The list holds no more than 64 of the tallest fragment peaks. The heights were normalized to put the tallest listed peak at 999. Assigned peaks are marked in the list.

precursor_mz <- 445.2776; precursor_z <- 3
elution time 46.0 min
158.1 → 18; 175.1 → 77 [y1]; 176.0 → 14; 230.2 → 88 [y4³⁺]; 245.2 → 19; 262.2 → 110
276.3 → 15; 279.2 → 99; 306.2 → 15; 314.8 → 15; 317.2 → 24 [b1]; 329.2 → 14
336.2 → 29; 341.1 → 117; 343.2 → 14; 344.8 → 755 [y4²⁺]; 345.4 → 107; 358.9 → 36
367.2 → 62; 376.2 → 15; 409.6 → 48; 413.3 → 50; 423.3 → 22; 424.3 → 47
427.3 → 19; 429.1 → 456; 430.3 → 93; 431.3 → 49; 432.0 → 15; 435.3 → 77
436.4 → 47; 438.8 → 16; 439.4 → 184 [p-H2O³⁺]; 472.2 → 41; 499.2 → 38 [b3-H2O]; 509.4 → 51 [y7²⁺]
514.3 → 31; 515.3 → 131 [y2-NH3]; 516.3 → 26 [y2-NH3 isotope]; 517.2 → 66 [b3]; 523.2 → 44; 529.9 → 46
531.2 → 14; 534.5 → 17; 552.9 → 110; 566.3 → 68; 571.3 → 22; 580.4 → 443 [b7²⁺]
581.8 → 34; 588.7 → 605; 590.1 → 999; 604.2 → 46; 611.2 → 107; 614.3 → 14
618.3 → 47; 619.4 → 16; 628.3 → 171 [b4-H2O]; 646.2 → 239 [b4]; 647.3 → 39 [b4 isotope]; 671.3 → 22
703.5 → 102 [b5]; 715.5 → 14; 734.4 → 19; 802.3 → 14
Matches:
* [+229.1629]-SLSEGVK[+229.1629]R, probability 99%
PTMs: a TMT 6/10/11-plex tag on the N-terminus and a TMT 6/10/11-plex tag on K7
Calculated mass: 1332.8131 Da
Precursor error: -1.6 ppm
Share of listed intensity explained: 38%
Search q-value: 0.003
Protein match: 60S ribosomal protein L3 (PAPYR_9099, A0ABQ8UBZ4)
Organism: Paratrimastix pyriformis
Residues whose order the peaks leave open: L2-S3, V6-K7

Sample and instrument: The biological source of the sample is Paratrimastix pyriformis. Sample details: material: cells; tmt channels: differential centrifugation subcellular fractions (LOPIT). Digestion: trypsin. Peptides were fragmented with CID and the spectra were recorded on Orbitrap Fusion. Expect fragment mass errors of up to 0.5 m/z.